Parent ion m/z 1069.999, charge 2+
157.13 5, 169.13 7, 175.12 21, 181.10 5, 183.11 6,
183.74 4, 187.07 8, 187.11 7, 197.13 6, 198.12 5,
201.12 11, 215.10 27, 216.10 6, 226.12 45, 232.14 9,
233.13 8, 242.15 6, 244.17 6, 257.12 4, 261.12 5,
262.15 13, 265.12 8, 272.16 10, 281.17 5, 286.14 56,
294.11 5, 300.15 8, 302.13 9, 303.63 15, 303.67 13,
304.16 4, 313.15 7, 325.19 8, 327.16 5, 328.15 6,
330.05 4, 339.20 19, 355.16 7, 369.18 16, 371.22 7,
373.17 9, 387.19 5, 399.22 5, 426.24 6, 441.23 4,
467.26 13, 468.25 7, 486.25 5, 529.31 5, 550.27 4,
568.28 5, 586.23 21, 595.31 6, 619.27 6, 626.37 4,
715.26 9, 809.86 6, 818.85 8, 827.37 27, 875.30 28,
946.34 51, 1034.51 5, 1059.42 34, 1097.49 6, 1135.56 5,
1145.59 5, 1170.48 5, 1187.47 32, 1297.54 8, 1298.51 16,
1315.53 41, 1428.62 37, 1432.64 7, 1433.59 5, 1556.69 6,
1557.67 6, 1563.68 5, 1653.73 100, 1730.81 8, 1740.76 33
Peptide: no confident match
Neutral mass: 2137.983 Da

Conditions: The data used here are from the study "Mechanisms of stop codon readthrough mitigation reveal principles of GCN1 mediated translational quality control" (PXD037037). Organisms in this study: Caenorhabditis elegans and Homo sapiens. Proteins were subjected to digestion with trypsin. Spectra from Q Exactive HF, fragmentation method HCD.